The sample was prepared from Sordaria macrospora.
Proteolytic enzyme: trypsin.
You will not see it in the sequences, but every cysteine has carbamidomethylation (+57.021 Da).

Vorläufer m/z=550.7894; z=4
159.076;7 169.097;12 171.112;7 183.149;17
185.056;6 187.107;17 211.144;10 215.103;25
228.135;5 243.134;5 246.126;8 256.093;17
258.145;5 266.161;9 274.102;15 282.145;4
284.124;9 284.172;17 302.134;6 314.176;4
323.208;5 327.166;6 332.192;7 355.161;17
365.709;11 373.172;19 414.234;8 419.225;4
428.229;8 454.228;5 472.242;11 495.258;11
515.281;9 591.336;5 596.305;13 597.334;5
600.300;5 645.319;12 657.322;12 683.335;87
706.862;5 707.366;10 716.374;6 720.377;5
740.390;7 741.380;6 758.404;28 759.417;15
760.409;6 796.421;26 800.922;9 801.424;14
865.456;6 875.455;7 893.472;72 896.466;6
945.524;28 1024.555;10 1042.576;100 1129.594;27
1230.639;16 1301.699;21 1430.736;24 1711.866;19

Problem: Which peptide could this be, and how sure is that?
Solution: {"VDSAVQGLEATSPPKEGHIHK": "99%"}

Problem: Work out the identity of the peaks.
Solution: y2 at 284.172 | y5 at 591.336 | y6 at 720.377 | y8 at 945.524 | y9 at 1042.576 | y12 at 1301.699 | y13 at 1430.736 | y14^3 at 515.281 | y15^2 at 800.922 | b2 at 215.103 | b3 at 302.134 | b4 at 373.172 | b5 at 472.242 | b6 at 600.300 | b7 at 657.322 | y2-H2O at 266.161 | y9-H2O at 1024.555 | y13-H2O^2 at 706.862 | y13-NH3^2 at 707.366 | y16-NH3 at 1711.866 | b3-H2O at 284.124 | b4-H2O at 355.161 | b5-H2O at 454.228 | a2 at 187.107 | int SA at 159.076 | int AV at 171.112 | int VQ at 228.135 | int LE at 243.134 | int DSA-H2O at 256.093 | int KE at 258.145 | int DSA at 274.102 | int SPP at 282.145 | int PPK at 323.208 | y15^2+i at 801.424

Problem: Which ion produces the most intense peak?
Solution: The signal at m/z 1042.576 corresponds to y9, namely the last 9 residues (PPKEGHIHK), charge 1+.

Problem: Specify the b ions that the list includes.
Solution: b2, b3, b4, b5, b6 and b7.